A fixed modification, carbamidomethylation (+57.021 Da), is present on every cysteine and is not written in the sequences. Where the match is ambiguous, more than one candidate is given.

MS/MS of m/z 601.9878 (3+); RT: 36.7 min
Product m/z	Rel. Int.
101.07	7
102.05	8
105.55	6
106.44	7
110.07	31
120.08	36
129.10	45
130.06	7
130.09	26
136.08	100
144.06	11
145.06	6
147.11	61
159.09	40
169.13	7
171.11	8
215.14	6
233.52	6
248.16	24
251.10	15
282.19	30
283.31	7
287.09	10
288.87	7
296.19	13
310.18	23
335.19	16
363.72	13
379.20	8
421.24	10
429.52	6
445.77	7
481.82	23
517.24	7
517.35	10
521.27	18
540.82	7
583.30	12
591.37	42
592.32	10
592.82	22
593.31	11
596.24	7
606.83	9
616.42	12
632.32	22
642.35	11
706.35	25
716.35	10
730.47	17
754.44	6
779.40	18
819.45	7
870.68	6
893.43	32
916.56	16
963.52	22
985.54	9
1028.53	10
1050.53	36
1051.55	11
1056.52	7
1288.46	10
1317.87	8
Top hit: LARLHYSGSINAWSTK
Confidence: 0.99
Also possible: none
Mods: none
Calculated mass: 1802.9428 Da
Error: -0.7 ppm
Intensity explained: 51%
Taxon: Homo sapiens
Neutral mass: 1802.942 Da
Stretches of unproven order: L1-H5, G8-S9
Peaks accounted for:
* 110.07 = imm(H)
* 129.10 = y1-H2O
* 130.09 = y1-NH3
* 136.08 = imm(Y)
* 145.06 = int(SG)
* 147.11 = y1
* 159.09 = y3-H2O^2
* 248.16 = y2
* 251.10 = int(YS)
* 296.19 = b5^2
* 335.19 = y3
* 421.24 = b7^2
* 521.27 = y4
* 591.37 = b5
* 592.32 = y5
* 606.83 = b11^2
* 642.35 = b12^2
* 706.35 = y6
* 754.44 = b6
* 819.45 = y7
* 1050.53 = y10

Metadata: Sample source (organism): Homo sapiens. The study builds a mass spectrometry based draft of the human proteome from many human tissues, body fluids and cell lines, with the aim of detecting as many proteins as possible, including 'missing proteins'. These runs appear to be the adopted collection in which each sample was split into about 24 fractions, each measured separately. enzyme=trypsin. The spectra were recorded with HCD fragmentation.